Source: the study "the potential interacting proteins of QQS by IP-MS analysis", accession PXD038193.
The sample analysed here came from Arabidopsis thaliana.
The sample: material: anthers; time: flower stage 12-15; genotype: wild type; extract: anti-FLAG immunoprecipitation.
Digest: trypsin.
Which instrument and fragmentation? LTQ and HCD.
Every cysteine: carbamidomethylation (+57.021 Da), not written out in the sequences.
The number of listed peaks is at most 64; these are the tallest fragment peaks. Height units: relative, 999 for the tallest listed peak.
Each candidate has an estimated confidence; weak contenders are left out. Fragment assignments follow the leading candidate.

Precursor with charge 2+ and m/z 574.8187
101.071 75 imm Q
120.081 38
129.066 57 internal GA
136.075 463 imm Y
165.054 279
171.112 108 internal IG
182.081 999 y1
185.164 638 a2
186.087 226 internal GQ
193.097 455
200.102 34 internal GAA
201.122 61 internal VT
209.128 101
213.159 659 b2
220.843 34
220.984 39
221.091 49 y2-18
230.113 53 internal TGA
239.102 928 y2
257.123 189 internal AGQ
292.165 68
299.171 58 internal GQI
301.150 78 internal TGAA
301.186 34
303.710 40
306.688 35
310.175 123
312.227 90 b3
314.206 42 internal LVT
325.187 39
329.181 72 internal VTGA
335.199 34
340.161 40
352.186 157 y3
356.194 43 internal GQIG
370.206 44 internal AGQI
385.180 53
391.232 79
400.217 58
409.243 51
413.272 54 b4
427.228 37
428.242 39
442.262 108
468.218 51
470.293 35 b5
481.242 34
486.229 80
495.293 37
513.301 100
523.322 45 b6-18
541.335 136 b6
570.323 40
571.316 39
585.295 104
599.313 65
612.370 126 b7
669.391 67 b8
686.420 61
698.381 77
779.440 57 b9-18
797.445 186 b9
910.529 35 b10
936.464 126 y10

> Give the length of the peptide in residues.
12 amino acid residues.

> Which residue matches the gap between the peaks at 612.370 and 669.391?
The step is 57.021; glycine (G) has residue mass 57.021 and matches it.

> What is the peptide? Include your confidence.
VLVTGAAGQIGY (confidence 0.99)

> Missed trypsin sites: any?
Count: 0.

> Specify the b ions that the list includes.
b2, b3, b4, b5, b6, b7, b8, b9 and b10.